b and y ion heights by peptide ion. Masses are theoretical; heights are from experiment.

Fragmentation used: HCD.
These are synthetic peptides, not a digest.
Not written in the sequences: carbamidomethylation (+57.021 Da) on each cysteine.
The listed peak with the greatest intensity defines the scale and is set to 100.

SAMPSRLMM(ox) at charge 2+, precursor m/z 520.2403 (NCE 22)
159.076 10 b2
166.053 8 y1
290.117 12 b3
297.094 3 y2
375.685 51 y6++
441.206 46 y7++
653.311 3 y5
743.387 3 b7
750.364 100 y6
874.427 7 b8
881.404 10 y7

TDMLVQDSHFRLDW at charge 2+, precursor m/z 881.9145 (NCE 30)
205.097 5 y1
217.082 35 b2
320.124 8 y2
348.122 100 b3
433.208 18 y3
461.206 47 b4
538.251 2 y8++
560.275 14 b5
589.309 14 y4
602.281 6 y9++
651.815 16 y10++
665.814 11 b11++
688.333 2 b6
708.357 13 y11++
722.356 4 b12++
736.378 18 y5
773.877 18 y12++
779.870 20 b13++
803.360 1 b7
831.391 3 y13++
873.437 19 y6
890.392 1 b8
960.469 29 y7
1027.451 3 b9
1075.496 30 y8
1174.520 2 b10
1203.554 59 y9
1302.623 37 y10
1330.621 2 b11
1415.707 8 y11
1546.747 2 y12

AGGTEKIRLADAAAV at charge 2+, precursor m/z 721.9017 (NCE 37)
118.086 27 y1
129.066 14 b2
186.087 13 b3
189.123 40 y2
260.160 2 y3
287.135 12 b4
407.233 12 b8++
416.178 7 b5
450.269 2 y9++
463.775 6 b9++
499.293 12 b10++
544.273 4 b6
556.807 100 b11++
578.838 12 y11++
592.325 46 b12++
627.844 29 b13++
629.362 2 y12++
657.357 6 b7
663.362 8 b14++
786.447 11 y8
813.458 7 b8
899.531 15 y9
926.542 4 b9
997.579 6 b10
1027.626 12 y10
1112.606 34 b11
1156.668 10 y11
1183.643 17 b12
1254.680 19 b13
1257.716 1 y12
1325.717 5 b14

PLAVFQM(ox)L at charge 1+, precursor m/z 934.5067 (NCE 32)
211.144 23 b2
279.137 39 y2
282.181 100 b3
381.250 62 b4
407.196 17 y3
528.318 21 b5
554.264 13 y4
653.333 6 y5
656.377 24 b6

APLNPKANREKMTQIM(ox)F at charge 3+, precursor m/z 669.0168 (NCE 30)
166.086 49 y1
169.097 55 b2
282.181 17 b3
313.122 100 y2
396.224 47 b4
426.206 17 y3
546.301 8 b10++
610.349 8 b11++
675.869 9 b12++
726.393 15 b13++
790.422 75 b14++
805.413 58 y13++
846.964 100 b15++
862.435 30 y14++
918.977 26 y15++
920.482 19 b16++
967.503 9 y16++